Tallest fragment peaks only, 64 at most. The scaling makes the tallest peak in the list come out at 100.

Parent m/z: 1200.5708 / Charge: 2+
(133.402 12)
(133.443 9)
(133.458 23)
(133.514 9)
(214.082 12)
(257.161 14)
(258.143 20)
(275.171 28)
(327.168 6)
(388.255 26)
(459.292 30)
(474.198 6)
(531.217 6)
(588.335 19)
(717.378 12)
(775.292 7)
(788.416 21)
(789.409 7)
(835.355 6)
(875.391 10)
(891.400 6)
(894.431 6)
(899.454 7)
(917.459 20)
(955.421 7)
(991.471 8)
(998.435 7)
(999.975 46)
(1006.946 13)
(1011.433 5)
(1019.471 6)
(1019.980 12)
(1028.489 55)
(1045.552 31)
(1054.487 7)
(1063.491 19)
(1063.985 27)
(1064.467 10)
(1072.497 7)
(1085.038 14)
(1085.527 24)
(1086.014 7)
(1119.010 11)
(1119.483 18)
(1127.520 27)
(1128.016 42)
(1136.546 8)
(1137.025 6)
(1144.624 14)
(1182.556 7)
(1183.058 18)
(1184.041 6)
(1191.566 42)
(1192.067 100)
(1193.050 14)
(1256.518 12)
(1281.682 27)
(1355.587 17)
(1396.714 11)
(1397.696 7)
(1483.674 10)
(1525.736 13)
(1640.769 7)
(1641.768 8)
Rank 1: GSSLGPNFDEDHVKEAEEALQK
Confidence: very strong
Modifications: none
Calculated mass: 2399.1241 Da
Bond coverage: 18 of 21
Taxon: Akkermansia muciniphila
Neutral mass: 2399.127 Da
Order not shown by the fragments: G1-S3, P6-N7
Identified fragments: b(3)-H2O 214.08, y(2)-H2O 257.16, y(2)-NH3 258.14, y(2) 275.17, b(4)-H2O 327.17, y(3) 388.26, y(4) 459.29, PNFD internal 474.20, y(5) 588.34, y(6) 717.38, y(7) 788.42, b(9) 875.39, y(15)++ 894.43, y(8)-H2O 899.45, y(8) 917.46, y(17)-NH3++ 991.47, b(19)-NH3++ 998.44, y(17)++ 999.98, b(19)++ 1006.95, y(18)-H2O++ 1019.47, y(18)-NH3++ 1019.98, y(18)++ 1028.49, y(9) 1045.55, b(20)-H2O++ 1054.49, b(20)++ 1063.49, b(20)++ isotope 1063.99, y(19)++ 1085.04, b(21)-NH3++ 1119.01, b(21)++ 1127.52, b(21)++ isotope 1128.02, y(10) 1144.62, precursor-H2O++ 1191.57, precursor-NH3++ 1192.07, b(12) 1256.52, y(11) 1281.68, b(13) 1355.59, y(12) 1396.71, b(14) 1483.67, y(13) 1525.74, y(14) 1640.77, y(14) isotope 1641.77

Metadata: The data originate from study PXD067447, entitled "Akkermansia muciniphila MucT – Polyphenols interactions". Organism of origin: Akkermansia muciniphila ATCC BAA-835. Experimental condition: strain: MucT (ATCC BAA-835); material: cells; medium: basal medium; treatment: vehicle control; time: 12 h. Protein digestion was performed with trypsin. The fragmentation method was HCD, and the measurements were made on Orbitrap Exploris 480.